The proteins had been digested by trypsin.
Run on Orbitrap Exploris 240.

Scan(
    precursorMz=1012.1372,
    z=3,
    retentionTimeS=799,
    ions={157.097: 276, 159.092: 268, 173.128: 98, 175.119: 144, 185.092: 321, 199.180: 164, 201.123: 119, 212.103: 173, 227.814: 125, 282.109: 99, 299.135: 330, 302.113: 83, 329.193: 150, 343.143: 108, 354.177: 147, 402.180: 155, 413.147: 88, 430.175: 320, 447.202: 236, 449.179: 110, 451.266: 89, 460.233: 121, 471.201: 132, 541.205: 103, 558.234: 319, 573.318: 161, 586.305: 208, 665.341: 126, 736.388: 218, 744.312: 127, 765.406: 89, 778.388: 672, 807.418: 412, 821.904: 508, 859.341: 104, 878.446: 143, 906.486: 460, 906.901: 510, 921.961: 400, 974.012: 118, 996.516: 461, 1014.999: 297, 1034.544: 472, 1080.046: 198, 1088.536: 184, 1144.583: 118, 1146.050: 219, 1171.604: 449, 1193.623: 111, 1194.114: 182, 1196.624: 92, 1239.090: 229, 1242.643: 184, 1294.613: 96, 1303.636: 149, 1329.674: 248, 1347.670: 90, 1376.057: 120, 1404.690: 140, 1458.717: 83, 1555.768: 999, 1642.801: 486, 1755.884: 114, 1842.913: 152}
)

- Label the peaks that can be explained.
  y1 (175.12) | y3 (329.19) | y4 (460.23) | y5 (573.32) | y7 (807.42) | y8 (906.49) | y9 (1034.54) | y10 (1171.60) | y10 2+ (586.31) | y11 (1242.64) | y12 (1329.67) | y12 2+ (665.34) | y13 (1458.72) | y14 (1555.77) | y14 2+ (778.39) | y15 (1642.80) | y15 2+ (821.90) | y16 (1755.88) | y16 2+ (878.45) | y17 (1842.91) | y17 2+ (921.96) | y18 2+ (1015.00) | y19 2+ (1088.54) | y20 2+ (1146.05) | y21 2+ (1239.09) | b2 (185.09) | b3 (299.14) | b4 (430.18) | b5 (558.23) | b6 (744.31) | b7 (859.34) | y22-NH3 2+ (1294.61) | b3-NH3 (282.11) | b4-NH3 (413.15) | b5-NH3 (541.21) | a2 (157.10) | a4 (402.18) | SL-CO internal (173.13) | SL internal (201.12) | PN internal (212.10) | WD internal (302.11) | PNM internal (343.14) | WDF internal (449.18) | PNMQ internal (471.20) | immonium W (159.09)

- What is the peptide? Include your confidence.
    SPNMQWDFWSLSPESAHQVAYLMGPR, probability 99%

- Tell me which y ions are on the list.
  y1, y3, y4, y5, y7, y8, y9, y10, y11, y12, y13, y14, y15, y16, y17, y18, y19, y20 and y21.

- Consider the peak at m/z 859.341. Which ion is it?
  m/z 859.341 = b7; the first 7 residues (SPNMQWD), charge 1+.